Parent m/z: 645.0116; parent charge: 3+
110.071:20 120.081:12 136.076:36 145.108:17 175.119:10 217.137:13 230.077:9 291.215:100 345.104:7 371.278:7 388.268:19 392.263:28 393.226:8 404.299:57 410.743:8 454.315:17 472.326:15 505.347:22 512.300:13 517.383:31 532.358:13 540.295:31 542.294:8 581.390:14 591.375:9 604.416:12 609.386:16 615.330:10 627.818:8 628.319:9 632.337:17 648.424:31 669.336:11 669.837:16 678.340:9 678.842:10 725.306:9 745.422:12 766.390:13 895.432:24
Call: [+144.1021]-TFFPEEISSM[+15.9949]VLTK[+144.1021] [almost certain]
Modifications: an iTRAQ 4-plex tag on the N-terminus, oxidation on M10 and an iTRAQ 4-plex tag on K14; Bond coverage: 8 of 13; Precursor neutral mass: 1932.013 Da; Order taken from the database: T1-F2, P4-E5, I7-M10
Peak labels: {"imm(F)": 120.081, "intact tag": 145.108, "y1": 291.215, "y2": 392.263, "b2": 393.226, "y6-H2O(2+)": 410.743, "y3": 505.347, "a3": 512.300, "b3": 540.295, "y4": 604.416, "b5": 766.390, "b6": 895.432}

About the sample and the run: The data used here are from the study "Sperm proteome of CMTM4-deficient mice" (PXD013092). Organism of origin: Mus musculus. The digesting enzyme was trypsin. The instrument was Q Exactive.